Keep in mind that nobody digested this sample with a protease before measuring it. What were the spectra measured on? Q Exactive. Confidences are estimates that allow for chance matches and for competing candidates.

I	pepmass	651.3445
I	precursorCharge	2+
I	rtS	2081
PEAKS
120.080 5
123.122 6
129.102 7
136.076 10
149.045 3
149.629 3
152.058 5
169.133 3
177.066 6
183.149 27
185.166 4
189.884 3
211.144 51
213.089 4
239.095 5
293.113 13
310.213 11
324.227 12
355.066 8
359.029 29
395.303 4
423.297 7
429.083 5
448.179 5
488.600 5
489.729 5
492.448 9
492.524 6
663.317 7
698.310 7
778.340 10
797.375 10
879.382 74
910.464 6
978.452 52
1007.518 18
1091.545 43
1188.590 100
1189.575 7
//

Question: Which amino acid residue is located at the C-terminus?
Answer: Y, that is, tyrosine.

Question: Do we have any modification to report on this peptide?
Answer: The answer is no.

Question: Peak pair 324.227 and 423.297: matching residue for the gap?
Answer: Spacing 99.070 -> valine (V), residue mass 99.068.

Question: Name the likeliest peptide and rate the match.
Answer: LPLVTDKSHEY
Est. probability: 99%
Next best: none

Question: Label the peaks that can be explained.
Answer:
136.076: imm. Y
183.149: a_2
211.144: b_2
293.113: y_2-H2O
310.213: internal PLV
324.227: b_3
395.303: a_4
423.297: b_4
448.179: y_3
489.729: y_8++
663.317: y_5
778.340: y_6
879.382: y_7
978.452: y_8
1091.545: y_9
1188.590: y_10

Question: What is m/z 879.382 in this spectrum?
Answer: Peak at m/z 879.382, assigned y_7: the last 7 residues (TDKSHEY), charge 1+.

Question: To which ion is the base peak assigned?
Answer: mz=1188.590; ion=y_10; description=the last 10 residues (PLVTDKSHEY), charge 1+